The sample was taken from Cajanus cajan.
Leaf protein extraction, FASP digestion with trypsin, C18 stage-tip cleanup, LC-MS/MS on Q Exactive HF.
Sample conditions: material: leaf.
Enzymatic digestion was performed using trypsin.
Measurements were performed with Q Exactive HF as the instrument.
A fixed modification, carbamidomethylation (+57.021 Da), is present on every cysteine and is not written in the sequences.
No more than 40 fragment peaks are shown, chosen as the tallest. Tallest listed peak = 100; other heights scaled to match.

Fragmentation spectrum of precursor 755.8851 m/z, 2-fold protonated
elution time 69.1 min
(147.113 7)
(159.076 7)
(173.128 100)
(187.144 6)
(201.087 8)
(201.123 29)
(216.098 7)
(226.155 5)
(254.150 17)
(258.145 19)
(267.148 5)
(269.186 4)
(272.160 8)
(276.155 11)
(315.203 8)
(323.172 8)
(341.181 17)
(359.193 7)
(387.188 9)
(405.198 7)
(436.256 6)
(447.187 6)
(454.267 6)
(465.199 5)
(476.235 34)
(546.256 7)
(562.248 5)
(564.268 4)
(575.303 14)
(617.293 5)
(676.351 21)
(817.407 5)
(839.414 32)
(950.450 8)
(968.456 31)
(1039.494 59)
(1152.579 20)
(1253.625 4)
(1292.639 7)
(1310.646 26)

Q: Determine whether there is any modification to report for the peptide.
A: No, nothing to report.

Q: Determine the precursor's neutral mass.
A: That works out to 1509.756 Da: (m/z − 1.00728) × 2.

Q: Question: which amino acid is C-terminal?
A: Lysine, K.

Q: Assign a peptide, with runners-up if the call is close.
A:
* SIGTLAEYTVAEEK [99%]

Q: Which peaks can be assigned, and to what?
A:
m/z 147.113: y1
m/z 159.076: GT internal
m/z 173.128: a2
m/z 201.087: AE internal
m/z 201.123: b2
m/z 254.150: IGT-H2O internal
m/z 258.145: b3
m/z 272.160: IGT internal
m/z 276.155: y2
m/z 341.181: b4-H2O
m/z 359.193: b4
m/z 387.188: y3-H2O
m/z 405.198: y3
m/z 454.267: b5-H2O
m/z 465.199: AEYT internal
m/z 476.235: y4
m/z 575.303: y5
m/z 676.351: y6
m/z 817.407: b8-H2O
m/z 839.414: y7
m/z 950.450: y8-H2O
m/z 968.456: y8
m/z 1039.494: y9
m/z 1152.579: y10
m/z 1253.625: y11
m/z 1292.639: y12-H2O
m/z 1310.646: y12